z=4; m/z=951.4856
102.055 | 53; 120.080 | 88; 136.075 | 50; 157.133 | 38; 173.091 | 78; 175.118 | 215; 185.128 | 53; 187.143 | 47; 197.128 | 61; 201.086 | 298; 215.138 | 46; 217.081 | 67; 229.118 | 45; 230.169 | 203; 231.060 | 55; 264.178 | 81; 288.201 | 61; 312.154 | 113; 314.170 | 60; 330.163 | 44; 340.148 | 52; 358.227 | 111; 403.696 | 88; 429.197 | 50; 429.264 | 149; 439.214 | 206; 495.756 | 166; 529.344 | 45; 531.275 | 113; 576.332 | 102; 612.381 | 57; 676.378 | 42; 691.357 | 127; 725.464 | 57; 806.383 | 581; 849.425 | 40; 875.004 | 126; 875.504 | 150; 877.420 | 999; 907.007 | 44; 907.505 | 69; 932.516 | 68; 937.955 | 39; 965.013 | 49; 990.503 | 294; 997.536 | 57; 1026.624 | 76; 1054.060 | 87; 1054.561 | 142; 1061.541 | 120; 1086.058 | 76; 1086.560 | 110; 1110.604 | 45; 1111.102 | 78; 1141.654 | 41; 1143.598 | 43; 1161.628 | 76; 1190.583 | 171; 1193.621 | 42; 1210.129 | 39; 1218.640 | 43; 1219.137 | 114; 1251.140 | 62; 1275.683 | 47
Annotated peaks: 175.118 (y1), 288.201 (y2), 529.344 (y4), 676.378 (y5), 907.007 (y13^2+), 1086.058 (y16^2+), 358.227 (b1), 429.264 (b2), 576.332 (b3), 691.357 (b4), 806.383 (b5), 877.420 (b6), 990.503 (b7), 1061.541 (b8), 1190.583 (b9), 612.381 (y5-CH4SO), 725.464 (y6-CH4SO), 1026.624 (y9-CH4SO), 1141.654 (y10-CH4SO), 875.004 (y13-CH4SO^2+), 1054.060 (y16-CH4SO^2+), 849.425 (a6), 157.133 (AI-CO internal), 173.091 (AE-CO internal), 185.128 (AI internal), 187.143 (TL-CO internal), 197.128 (TL-H2O internal), 201.086 (AE internal), 215.138 (TL internal), 217.081 (DT internal), 229.118 (LD internal), 231.060 (DD internal), 312.154 (LDT-H2O internal), 314.170 (IAE internal), 330.163 (LDT internal), 429.197 (AELD internal), 102.055 (Imm-E), 120.080 (Imm-F), 136.075 (Imm-Y), 230.169 (intact tag), 875.504 (y13-CH4SO^2+ iso1), 907.505 (y13^2+ iso1), 1054.561 (y16-CH4SO^2+ iso1), 1086.560 (y16^2+ iso1)
Potential peptides:
* [TMT6plex]-QAFDDAIAELDTLNEDSYK[TMT6plex]DSTLIM[Oxidation]QLLR, probability 0.99
Calculated monoisotopic mass: 3801.9388 Da; Bonds covered: 15 of 28; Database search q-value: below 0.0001; Observed mass: 3801.913 Da; Order not fixed by the main ion series: L10-L13, N14-D16, S17-I24, Q26-L27

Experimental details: The sample is from Mus musculus. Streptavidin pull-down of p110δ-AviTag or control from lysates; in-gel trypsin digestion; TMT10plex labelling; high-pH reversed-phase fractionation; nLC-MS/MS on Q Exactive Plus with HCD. Recorded for this sample: material: CD4+ T cell blasts; extract: streptavidin affinity purification; mixed: p110δ-AviTag vs control pull-down, unstimulated vs TCR-stimulated. Protease: trypsin. Spectra were recorded on Q Exactive Plus using HCD fragmentation.